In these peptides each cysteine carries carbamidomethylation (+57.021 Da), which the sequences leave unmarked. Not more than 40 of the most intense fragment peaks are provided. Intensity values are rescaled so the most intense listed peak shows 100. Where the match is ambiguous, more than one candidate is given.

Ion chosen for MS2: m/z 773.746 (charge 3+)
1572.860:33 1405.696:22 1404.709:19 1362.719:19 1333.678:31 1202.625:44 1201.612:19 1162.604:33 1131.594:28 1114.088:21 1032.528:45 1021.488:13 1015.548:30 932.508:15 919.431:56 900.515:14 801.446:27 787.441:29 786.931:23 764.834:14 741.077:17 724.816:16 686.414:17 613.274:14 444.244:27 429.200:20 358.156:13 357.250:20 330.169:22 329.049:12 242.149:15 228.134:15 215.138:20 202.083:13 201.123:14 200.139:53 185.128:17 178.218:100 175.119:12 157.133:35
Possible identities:
- NSSMLTLPLSLFDVDSK[GG]PLK (highly likely)
Modifications: a diglycine remnant of ubiquitin on K17; Elemental formula: C103H171N25O33S; Cleavages seen: 9 of 19; Protein: Ubl carboxyl-terminal hydrolase 18 (USP18, Q9UMW8); Protein positions: 188-207; Species: Homo sapiens; Observed mass: 2318.216 Da; Stretches of unproven order: N1-S2, S3-L7, P8-L9, S10-L11, S16-K17, P18-K20
Explained peaks: b2 = 202.083; y3 = 357.250; y5 = 686.414; y13^2+ = 786.931; y6 = 801.446; y7 = 900.515; y8 = 1015.548; y9 = 1162.604; y11 = 1362.719; y13 = 1572.860

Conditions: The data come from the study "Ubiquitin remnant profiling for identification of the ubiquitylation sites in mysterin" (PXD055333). The specimen is from Homo sapiens. Experimental condition: strain: HEK293T; material: cells; genotype: mysterin RING finger mutant (H4014N) overexpression; extract: K-ε-GG ubiquitin remnant peptide enrichment. Protein digestion was performed with trypsin. Run on Orbitrap Fusion Lumos, fragmented with HCD.